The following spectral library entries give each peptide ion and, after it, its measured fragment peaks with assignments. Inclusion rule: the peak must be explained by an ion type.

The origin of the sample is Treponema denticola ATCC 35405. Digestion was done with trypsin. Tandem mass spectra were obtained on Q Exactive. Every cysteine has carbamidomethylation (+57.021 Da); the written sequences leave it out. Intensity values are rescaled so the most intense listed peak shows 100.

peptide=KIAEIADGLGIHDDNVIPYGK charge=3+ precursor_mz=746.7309
129.102 100 y1-H2O
130.086 9 y1-NH3
136.076 9 imm(Y)
147.113 14 y1
186.124 10 y2-H2O
187.108 3 y2-NH3
204.134 45 y2
214.191 5 a2
224.176 6 b2-H2O
242.186 5 b2
300.156 3 int. IAD
313.223 4 b3
314.171 10 int. IAE
318.145 10 int. PYG
367.198 21 y3
442.269 3 b4
444.171 4 int. DDNV
446.239 7 y4-H2O
464.251 76 y4
482.164 5 int. HDDN
555.351 3 b5
577.337 5 y5
579.284 4 y10^2+
724.874 3 b14^2+
741.415 3 b7
781.894 9 b15^2+
831.431 3 b16^2+
831.928 4 b16^2+ isotope
1157.551 3 y10
Probability: 99%

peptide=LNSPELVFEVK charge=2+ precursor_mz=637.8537
120.081 52 imm(F)
129.102 77 y1-H2O
130.086 35 y1-NH3
147.113 61 y1
200.139 20 a2
211.108 53 b2-NH3
228.134 100 b2
246.181 61 y2
296.124 28 int. SPE-H2O
298.139 17 b3-NH3
314.134 27 int. SPE
315.167 19 b3
340.186 60 int. PEL
357.213 22 y3-H2O
375.224 15 y3
376.186 35 int. VFE
427.220 22 int. SPEL
439.255 31 int. PELV
480.774 22 y8^2+
489.272 20 int. ELVF
522.293 67 y4
621.362 32 y5
715.367 20 int. PELVFE
734.445 43 y6
863.490 24 y7
960.537 35 y8
1047.578 12 y9
Probability: 99%

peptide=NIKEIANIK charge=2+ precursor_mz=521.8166
129.102 100 y1-H2O
130.086 26 y1-NH3
147.113 36 y1
158.093 6 int. AN-CO
186.088 7 int. AN
200.139 66 a2
211.106 5 b2-NH3
228.134 16 b2
240.134 5 int. KE-H2O
242.186 3 y2-H2O
258.144 6 int. KE
260.197 11 y2
299.171 9 int. IAN
357.215 4 y3-NH3
371.228 3 int. IKE
374.240 8 y3
399.739 3 y7-NH3^2+
408.255 8 y7^2+
428.211 7 int. EIAN
442.265 5 int. KEIA
445.277 12 y4
468.246 3 b4-NH3
485.273 5 b4
558.362 12 y5
641.400 4 a6
652.369 4 b6-NH3
669.395 13 b6
687.403 20 y6
815.499 23 y7
Probability: 99%

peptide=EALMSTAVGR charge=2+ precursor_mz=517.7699
157.134 13 int. AL-CO
158.093 17 y1-NH3
173.092 46 a2
175.119 64 y1
183.077 19 b2-H2O
185.128 6 int. AL
201.087 56 b2
215.114 11 y2-NH3
232.140 14 y2
242.114 12 int. STA-H2O
260.123 10 int. STA
296.160 15 b3-H2O
359.193 5 int. STAV
402.246 19 y4
503.296 16 y5
572.313 6 y6-H2O
590.326 100 y6
703.355 8 y7-H2O
721.366 59 y7
834.449 19 y8
Probability: 99%

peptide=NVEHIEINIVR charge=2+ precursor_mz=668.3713
158.092 10 y1-NH3
175.119 100 y1
186.124 78 a2
214.119 22 b2
380.194 9 int. EHI
480.220 15 b4
497.293 14 y8^2+
501.315 11 y4
614.399 24 y5
743.441 71 y6
993.584 34 y8
1122.629 22 y9
Probability: 99%

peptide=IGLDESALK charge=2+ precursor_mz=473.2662
129.102 77 y1-H2O
130.086 42 y1-NH3
143.118 40 a2
147.113 74 y1
171.113 51 b2
201.124 17 y4-NH3^2+
242.187 6 y2-H2O
260.197 54 y2
270.108 10 int. ESA-H2O
272.161 5 int. SAL
286.140 17 int. GLD
288.119 9 int. ESA
314.099 26 int. DES-H2O
331.233 28 y3
332.109 25 int. DES
403.146 11 int. DESA
418.266 43 y4
529.299 10 y5-H2O
547.308 29 y5
662.334 56 y6
775.422 16 y7
832.440 100 y8
Probability: 99%